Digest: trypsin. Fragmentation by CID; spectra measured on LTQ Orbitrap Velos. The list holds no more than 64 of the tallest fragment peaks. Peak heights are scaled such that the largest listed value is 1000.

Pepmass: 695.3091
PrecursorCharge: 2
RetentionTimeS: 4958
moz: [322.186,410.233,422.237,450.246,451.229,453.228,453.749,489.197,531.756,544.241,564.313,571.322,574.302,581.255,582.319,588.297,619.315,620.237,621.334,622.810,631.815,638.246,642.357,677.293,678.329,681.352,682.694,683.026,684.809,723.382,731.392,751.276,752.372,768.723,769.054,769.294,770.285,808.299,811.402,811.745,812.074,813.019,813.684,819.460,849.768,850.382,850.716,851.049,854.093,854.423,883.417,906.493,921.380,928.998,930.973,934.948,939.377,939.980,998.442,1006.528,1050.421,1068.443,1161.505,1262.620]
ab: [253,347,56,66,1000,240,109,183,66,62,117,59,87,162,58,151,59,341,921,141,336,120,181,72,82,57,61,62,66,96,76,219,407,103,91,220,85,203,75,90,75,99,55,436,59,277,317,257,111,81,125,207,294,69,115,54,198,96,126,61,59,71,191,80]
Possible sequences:
1) EVYDMMGIQ(+0.98)FR, probability 98%
Modified residues: deamidation on Q9 | Monoisotopic mass: 1388.6105 Da | Precursor error: -4.9 ppm | Matched intensity: 47% | Bond coverage: 8 of 10 | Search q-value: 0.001 | Observed mass: 1388.604 Da
Fragment matches:
y2 322.186
y3 451.229
b4-H2O 489.197
y4 564.313
y9^2 581.255
b5-H2O 620.237
y5 621.334
b5 638.246
b6-H2O 751.276
y6 752.372
b6 769.294
b7-H2O 808.299
y7 883.417
b8-H2O 921.380
y8 998.442
b9-H2O 1050.421
b9 1068.443
y9 1161.505